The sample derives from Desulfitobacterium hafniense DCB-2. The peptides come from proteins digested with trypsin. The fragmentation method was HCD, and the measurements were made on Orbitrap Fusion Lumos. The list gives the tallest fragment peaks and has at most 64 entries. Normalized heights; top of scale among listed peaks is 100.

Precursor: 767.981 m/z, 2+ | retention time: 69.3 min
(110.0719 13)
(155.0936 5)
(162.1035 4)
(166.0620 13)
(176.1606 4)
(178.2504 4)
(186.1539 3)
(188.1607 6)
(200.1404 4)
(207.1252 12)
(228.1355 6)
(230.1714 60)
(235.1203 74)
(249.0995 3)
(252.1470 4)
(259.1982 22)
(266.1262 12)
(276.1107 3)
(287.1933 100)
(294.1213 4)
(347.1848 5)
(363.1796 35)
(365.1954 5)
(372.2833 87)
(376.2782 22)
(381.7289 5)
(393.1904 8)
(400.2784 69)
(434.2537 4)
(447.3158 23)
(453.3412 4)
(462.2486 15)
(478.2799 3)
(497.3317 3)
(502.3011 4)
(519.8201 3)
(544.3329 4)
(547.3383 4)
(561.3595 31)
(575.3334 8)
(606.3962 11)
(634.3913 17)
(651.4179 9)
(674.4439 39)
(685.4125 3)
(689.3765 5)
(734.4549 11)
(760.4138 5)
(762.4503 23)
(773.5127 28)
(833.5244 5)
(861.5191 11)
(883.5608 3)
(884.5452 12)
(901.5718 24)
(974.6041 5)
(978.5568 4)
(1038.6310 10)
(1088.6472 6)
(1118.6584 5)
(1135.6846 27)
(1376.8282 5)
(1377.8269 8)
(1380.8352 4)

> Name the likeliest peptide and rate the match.
[+229.1629]-GIPHQVLNAK[+229.1629]
Estimated confidence: 0.99

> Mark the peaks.
110.0719 [imm H] | 200.1404 [internal-QV-28] | 207.1252 [internal-PH-28] | 228.1355 [internal-QV] | 230.1714 [intact tag] | 235.1203 [internal-PH] | 259.1982 [a1] | 266.1262 [internal-HQ] | 287.1933 [b1] | 363.1796 [internal-PHQ] | 365.1954 [internal-HQV] | 372.2833 [a2] | 376.2782 [y1] | 381.7289 [b5^2+] | 400.2784 [b2] | 447.3158 [y2] | 462.2486 [internal-PHQV] | 478.2799 [internal-HQVL] | 497.3317 [b3] | 519.8201 [y7^2+] | 544.3329 [y3-17] | 561.3595 [y3] | 575.3334 [internal-PHQVL] | 606.3962 [a4] | 634.3913 [b4] | 674.4439 [y4] | 689.3765 [internal-PHQVLN] | 734.4549 [a5] | 762.4503 [b5] | 773.5127 [y5] | 833.5244 [a6] | 861.5191 [b6] | 884.5452 [y6-17] | 901.5718 [y6] | 974.6041 [b7] | 1038.6310 [y7] | 1088.6472 [b8] | 1118.6584 [y8-17] | 1135.6846 [y8]

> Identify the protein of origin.
Protein translocase subunit SecA (secA, Q24MT3), residues 452 to 461.

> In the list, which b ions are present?
b1, b2, b3, b4, b5, b6, b7 and b8.